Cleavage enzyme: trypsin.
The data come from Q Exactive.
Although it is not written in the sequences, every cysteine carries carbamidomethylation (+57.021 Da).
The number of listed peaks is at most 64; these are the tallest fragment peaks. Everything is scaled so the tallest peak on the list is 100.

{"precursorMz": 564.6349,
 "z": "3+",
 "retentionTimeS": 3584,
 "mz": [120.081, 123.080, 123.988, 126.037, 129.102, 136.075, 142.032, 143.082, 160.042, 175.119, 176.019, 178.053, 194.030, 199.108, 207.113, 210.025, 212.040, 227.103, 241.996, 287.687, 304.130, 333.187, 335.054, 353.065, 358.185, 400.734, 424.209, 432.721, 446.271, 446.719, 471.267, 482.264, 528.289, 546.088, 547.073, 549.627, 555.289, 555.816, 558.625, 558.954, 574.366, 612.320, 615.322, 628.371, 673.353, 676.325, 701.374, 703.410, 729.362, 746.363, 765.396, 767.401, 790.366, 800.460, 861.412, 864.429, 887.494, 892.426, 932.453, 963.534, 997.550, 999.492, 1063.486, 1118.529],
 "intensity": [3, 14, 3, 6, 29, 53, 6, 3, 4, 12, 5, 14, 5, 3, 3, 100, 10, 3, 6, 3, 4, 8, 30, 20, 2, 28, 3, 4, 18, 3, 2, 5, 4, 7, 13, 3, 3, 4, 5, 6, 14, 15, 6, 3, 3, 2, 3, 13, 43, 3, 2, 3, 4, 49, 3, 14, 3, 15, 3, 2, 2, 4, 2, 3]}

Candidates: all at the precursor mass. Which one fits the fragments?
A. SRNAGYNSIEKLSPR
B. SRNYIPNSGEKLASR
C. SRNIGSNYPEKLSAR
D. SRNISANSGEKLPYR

C, SRNIGSNYPEKLSAR.

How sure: 99%
What each peak is:
mz,ion
136.075,imm(Y)
175.119,y1
199.108,internal-PE-CO
227.103,internal-PE
287.687,y5 2+
333.187,y3
358.185,b3
400.734,y7 2+
446.271,y4
446.719,b8 2+
471.267,b4
482.264,y8 2+
528.289,b5
558.625,parent-H2O 3+
558.954,parent-NH3 3+
574.366,y5
615.322,b6
703.410,y6
729.362,b7
800.460,y7
864.429,a8
892.426,b8
963.534,y8
1118.529,b10